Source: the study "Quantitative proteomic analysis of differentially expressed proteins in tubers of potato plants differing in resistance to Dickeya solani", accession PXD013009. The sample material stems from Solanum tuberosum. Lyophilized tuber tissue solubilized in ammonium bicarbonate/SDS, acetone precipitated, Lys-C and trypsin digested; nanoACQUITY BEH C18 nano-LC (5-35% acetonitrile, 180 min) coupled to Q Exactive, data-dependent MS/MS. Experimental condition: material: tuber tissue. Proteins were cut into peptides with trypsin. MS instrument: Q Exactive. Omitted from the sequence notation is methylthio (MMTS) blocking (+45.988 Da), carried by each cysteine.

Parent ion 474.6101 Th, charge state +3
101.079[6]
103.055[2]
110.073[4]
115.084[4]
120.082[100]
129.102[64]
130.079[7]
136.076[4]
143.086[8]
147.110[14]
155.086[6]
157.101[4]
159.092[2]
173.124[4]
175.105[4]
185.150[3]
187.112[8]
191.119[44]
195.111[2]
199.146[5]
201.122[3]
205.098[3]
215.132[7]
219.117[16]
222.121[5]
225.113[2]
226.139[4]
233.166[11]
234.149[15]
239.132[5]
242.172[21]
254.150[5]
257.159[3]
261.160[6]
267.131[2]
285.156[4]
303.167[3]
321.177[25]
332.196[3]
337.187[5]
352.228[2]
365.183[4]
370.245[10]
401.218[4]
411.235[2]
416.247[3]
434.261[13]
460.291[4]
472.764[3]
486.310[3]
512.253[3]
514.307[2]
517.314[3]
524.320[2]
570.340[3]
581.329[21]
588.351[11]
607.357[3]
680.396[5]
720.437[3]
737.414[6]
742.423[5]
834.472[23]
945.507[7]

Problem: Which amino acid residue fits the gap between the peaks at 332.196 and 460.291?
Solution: Taking the difference yields 128.095, in agreement with lysine (K), residue mass 128.095.

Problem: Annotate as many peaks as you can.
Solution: 120.08 imm. F; 129.10 y1-H2O; 191.12 a2; 201.12 LS internal; 233.17 FL-CO internal; 254.15 PGV internal; 257.16 KQ internal; 261.16 FL internal; 303.17 y3-H2O; 321.18 y3; 332.20 b3; 370.25 LKQ internal; 401.22 PGVF internal; 411.24 KQPG internal; 416.25 y4-H2O; 434.26 y4; 460.29 b4; 472.76 y9-H2O²⁺; 517.31 FLKQ internal; 570.34 b5-H2O; 581.33 y5; 588.35 b5; 680.40 y6; 737.41 y7; 742.42 b7; 834.47 y8; 945.51 y9-NH3

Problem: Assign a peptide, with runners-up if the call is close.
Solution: AFLKQPGVFLSSK
ID confidence: 0.99
Close rivals: none in contention

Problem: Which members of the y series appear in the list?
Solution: y3, y4, y5, y6, y7 and y8.

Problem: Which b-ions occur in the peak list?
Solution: b3, b4, b5 and b7.